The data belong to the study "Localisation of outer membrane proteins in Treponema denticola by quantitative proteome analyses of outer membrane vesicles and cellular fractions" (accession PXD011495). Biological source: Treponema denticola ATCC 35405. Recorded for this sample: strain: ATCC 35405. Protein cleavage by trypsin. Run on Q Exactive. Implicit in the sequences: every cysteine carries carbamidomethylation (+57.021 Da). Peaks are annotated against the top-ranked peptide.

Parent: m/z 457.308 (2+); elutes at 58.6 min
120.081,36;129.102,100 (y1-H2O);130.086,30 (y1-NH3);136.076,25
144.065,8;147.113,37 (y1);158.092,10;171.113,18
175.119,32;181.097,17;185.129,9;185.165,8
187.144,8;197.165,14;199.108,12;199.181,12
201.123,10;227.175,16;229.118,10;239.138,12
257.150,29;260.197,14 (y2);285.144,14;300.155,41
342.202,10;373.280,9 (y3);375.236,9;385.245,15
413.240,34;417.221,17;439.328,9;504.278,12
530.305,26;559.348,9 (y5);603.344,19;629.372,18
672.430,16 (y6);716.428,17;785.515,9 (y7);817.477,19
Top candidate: KLLADLIK
P(correct): 0.90
Alternative assignments: KIGEILLK (prob. 0.10)
PTMs: none
Chemical formula: C43H80N10O11
Explained intensity: 29%
Bond coverage: 6 of 7
Precursor neutral mass: 912.601 Da
Residues the ladder does not order: A4-D5